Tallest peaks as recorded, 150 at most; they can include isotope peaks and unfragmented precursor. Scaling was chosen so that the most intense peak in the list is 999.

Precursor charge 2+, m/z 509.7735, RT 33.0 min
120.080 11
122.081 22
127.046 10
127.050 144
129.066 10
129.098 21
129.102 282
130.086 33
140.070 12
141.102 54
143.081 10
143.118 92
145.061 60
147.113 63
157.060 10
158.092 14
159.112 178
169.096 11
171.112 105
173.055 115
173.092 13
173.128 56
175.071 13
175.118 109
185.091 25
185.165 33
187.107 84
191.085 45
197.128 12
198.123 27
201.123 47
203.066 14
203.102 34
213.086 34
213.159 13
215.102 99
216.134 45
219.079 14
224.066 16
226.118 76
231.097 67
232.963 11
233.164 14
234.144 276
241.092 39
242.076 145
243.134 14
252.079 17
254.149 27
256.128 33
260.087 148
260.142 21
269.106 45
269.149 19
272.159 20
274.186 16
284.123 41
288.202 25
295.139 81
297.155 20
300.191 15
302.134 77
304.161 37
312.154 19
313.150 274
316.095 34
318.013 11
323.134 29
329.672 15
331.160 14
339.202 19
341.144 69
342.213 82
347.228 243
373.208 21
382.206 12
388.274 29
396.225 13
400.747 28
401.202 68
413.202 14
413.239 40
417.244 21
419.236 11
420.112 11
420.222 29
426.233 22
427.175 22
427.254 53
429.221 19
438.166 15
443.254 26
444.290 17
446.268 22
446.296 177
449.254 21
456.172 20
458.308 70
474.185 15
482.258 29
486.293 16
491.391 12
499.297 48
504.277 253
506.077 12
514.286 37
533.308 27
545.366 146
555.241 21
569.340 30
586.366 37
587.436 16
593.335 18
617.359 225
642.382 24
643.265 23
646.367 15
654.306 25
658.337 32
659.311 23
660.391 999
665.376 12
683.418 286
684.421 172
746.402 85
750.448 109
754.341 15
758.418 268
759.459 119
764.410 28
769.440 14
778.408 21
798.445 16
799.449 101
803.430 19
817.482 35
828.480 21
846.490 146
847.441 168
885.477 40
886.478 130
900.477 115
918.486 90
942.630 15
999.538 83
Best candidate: GDSVDVVISK
Est. probability: 0.99
Molecular formula: C43H75N11O17 | Theoretical neutral mass: 1017.5342 Da | Mass error: -1.8 ppm | Share of listed intensity explained: 38% | Bond coverage: 8 of 9 | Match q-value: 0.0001 | Stretches of unproven order: G1-D2
Marked peaks:
y1-18 129.102
y1-17 130.086
a2 145.061
y1 147.113
b2 173.055
y2-18 216.134
y2 234.144
b3-18 242.076
b3 260.087
int(DSV-18) 284.123
int(VIS) 300.191
int(DSV) 302.134
b4-18 341.144
y3 347.228
int(SVDV) 401.202
int(VDVV) 413.239
int(DVVI) 427.254
y4 446.296
b5-18 456.172
b5 474.185
y5 545.366
b6-18 555.241
y6-18 642.382
b7-18 654.306
y6 660.391
y7 759.459
y8-18 828.480
y8 846.490

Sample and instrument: Sample source (organism): Staphylococcus aureus. Recorded for this sample: extract: insoluble protein fraction, trypsin digest. enzyme=trypsin. Source instrument: Q Exactive.